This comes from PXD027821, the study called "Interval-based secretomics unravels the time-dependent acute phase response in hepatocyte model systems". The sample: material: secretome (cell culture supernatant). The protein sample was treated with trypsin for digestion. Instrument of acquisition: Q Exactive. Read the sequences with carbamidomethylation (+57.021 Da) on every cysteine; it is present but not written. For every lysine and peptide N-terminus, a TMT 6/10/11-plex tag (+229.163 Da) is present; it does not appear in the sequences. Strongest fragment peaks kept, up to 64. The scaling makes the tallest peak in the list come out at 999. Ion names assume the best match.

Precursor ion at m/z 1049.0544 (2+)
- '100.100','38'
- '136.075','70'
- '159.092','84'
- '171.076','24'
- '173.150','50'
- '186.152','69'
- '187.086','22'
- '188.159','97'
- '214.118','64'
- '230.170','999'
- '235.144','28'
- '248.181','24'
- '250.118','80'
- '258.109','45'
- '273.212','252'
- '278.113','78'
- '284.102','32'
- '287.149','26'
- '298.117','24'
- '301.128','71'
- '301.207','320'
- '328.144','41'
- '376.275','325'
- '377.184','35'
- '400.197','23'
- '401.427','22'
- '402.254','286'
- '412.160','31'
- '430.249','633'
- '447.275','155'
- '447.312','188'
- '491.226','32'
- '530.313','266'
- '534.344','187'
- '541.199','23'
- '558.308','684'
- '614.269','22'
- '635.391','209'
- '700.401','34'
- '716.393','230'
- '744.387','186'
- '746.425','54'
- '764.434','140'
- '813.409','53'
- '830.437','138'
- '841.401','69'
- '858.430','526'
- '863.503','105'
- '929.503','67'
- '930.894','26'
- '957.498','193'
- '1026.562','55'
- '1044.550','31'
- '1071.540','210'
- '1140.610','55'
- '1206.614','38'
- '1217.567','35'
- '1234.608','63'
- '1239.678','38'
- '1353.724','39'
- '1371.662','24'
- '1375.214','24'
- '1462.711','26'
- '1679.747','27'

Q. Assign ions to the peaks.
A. 376.275 y1 +K, 447.312 y2 +A, 534.344 y3 +S, 635.391 y4 +T, 764.434 y5 +E, 863.503 y6 +V, 1026.562 y7 +Y, 1140.610 y8 +N, 1239.678 y9 +V, 1353.724 y10 +N, 301.207 b1 +A, 430.249 b2 +E, 558.308 b3 +Q, 744.387 b4 +W, 858.430 b5 +N, 957.498 b6 +V, 1071.540 b7 +N, 1234.608 b8 +Y, 1462.711 b10 +VE, 746.425 y5-H2O, 841.401 b5-NH3, 1217.567 b8-NH3, 273.212 a1, 402.254 a2, 530.313 a3, 716.393 a4, 830.437 a5, 929.503 a6, 1206.614 a8, 214.118 int(NV), 250.118 int(NY-CO), 258.109 int(EQ), 278.113 int(NY), 301.128 int(WN), 377.184 int(VNY), 400.197 int(WNV), 491.226 int(NVNY), 136.075 Y immonium, 159.092 W immonium, 230.170 whole tag

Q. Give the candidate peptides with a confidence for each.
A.
#1 AEQWNVNYVETSAK | 99%

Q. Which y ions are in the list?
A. y1, y2, y3, y4, y5, y6, y7, y8, y9 and y10.

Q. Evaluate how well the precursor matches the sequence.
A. From the calculated m/z, 1049.0545, an error of -0.1 ppm follows.

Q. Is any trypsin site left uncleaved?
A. Count: 0.

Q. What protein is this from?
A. Ras-related protein Ral-A (RALA, P11233), residues 146 to 159.